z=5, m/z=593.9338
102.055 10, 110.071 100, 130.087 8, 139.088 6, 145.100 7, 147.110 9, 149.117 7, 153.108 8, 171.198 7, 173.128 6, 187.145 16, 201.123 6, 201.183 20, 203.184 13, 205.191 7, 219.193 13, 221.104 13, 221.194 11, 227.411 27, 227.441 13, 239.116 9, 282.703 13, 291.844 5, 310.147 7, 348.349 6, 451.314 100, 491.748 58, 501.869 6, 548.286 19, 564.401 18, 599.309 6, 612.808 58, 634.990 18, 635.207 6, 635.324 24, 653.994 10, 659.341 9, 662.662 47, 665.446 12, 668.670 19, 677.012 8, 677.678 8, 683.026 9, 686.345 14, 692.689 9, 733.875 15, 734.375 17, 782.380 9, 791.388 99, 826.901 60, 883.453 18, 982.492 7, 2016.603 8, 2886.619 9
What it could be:
1) (+304.21)-RYNEDLELEDAIHTAILTLK(+304.21) (99%)
Calculated monoisotopic mass: 2964.6382 Da
Mass error: -1.9 ppm
Cleavages seen: 12 of 19
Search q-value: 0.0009
Protein: Proteasome subunit alpha type (PSMA2, A0A452ECN4)
Position in protein: 177-196
Order not fixed by the main ion series: R1-D5, L8-E9, A15-L17
What each peak is: immonium E (102.055), immonium H (110.071), y2^2+ (282.703), y1 (451.314), b5^2+ (491.748), b6^2+ (548.286), y2 (564.401), b7^2+ (612.808), b13^3+ (634.990), b13^3+ iso1 (635.324), y3 (665.446), b14^3+ (668.670), b9^2+ (733.875), b9^2+ iso1 (734.375), b10-H2O^2+ (782.380), b10^2+ (791.388), b11^2+ (826.901), b12^2+ (883.453), b5 (982.492)

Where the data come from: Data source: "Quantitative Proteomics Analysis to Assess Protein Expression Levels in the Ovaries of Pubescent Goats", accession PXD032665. The sample was obtained from Capra hircus. Recorded for this sample: strain: Anhui white goat; material: ovary; itraq mix: prepubertal and pubertal ovaries. Peptides were produced with trypsin as the protease. The instrument in this experiment was Q Exactive HF.